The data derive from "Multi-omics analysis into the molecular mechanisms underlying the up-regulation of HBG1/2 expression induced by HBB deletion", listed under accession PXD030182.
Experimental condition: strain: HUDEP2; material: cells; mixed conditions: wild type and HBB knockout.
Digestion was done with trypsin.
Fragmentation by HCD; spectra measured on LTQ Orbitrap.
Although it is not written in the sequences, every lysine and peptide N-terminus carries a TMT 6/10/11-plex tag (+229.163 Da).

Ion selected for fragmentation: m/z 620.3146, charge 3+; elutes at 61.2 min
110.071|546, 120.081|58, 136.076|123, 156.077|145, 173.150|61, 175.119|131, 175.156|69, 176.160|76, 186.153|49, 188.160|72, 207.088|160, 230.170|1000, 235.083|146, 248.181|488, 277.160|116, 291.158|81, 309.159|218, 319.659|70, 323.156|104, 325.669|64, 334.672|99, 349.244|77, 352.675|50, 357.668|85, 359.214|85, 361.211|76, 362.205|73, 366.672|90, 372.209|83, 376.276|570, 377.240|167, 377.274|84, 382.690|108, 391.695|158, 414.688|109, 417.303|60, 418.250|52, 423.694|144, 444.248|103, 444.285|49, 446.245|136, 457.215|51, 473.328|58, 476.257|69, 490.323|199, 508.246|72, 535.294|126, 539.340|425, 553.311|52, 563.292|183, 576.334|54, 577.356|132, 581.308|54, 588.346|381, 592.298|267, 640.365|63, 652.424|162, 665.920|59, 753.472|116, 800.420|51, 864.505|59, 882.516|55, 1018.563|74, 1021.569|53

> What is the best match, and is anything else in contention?
MM(+15.99)HSNMETLYK (0.90) or M(+15.99)MHSNMETLYK (0.10)
Positional isomers that this scan does not fully resolve.

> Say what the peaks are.
110.07 -> H immonium, 136.08 -> Y immonium, 230.17 -> cleaved tag, 323.16 -> b3++, 357.67 -> b4-H2O++, 361.21 -> b1+, 366.67 -> b4++, 376.28 -> y1+, 377.24 -> y4++, 414.69 -> b5-H2O++, 423.69 -> b5++, 444.25 -> b2-CH4SO+, 508.25 -> b2+, 539.34 -> y2+, 581.31 -> b3-CH4SO+, 652.42 -> y3+, 753.47 -> y4+, 864.51 -> y5-H2O+, 882.52 -> y5+